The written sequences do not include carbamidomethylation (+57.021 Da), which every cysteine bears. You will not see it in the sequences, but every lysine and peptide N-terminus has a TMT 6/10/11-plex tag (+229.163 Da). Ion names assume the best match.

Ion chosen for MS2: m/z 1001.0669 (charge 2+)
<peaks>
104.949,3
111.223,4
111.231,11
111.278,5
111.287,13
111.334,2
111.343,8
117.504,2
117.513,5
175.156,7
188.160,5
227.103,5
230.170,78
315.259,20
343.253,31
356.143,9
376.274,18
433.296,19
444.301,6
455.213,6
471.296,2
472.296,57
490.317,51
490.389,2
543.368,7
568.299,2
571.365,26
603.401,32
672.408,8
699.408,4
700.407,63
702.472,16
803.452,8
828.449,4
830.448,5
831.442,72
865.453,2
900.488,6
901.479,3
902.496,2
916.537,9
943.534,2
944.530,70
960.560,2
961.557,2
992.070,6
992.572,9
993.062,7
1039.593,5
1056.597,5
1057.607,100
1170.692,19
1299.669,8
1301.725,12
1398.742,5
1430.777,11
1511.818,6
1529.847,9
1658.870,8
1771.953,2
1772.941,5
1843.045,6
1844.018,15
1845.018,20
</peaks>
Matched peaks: int(PE) = 227.103 | intact tag = 230.170 | a1 = 315.259 | b1 = 343.253 | int(PEE) = 356.143 | y1 = 376.274 | y2 = 433.296 | a2 = 444.301 | int(PEEV) = 455.213 | b2 = 472.296 | y3 = 490.317 | a3 = 543.368 | int(PEEVL) = 568.299 | b3 = 571.365 | y4 = 603.401 | a4 = 672.408 | b4 = 700.407 | y5 = 702.472 | a5 = 803.452 | b5 = 831.442 | a6 = 916.537 | y7-NH3 = 943.534 | b6 = 944.530 | y7 = 960.560 | y7 M+1 = 961.557 | precursor-H2O²⁺ = 992.070 | precursor-H2O²⁺ M+1 = 992.572 | y8-H2O = 1039.593 | y8 = 1057.607 | y9 = 1170.692 | b9 = 1299.669 | y10 = 1301.725 | b10 = 1398.742 | y11 = 1430.777 | b11 = 1511.818 | y12 = 1529.847 | y13 = 1658.870
Candidate: IEVEMLPEEVLGGK
Chance of being right: 99%
Elemental formula: C84[13C]8H155N17[15N]2O27S; Mass error: -3.9 ppm; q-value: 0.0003; Observed mass: 2000.119 Da

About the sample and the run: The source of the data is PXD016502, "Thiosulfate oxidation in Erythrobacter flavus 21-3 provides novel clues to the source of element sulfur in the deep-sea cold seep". Derived from Qipengyuania flava. Recorded for this sample: strain: 21-3; genome: CP032228; material: cells; genotype: wild type; medium: 2216E marine broth in artificial seawater. The protein sample was treated with trypsin for digestion. For these measurements the instrument was Q Exactive Plus and fragmentation was done by HCD.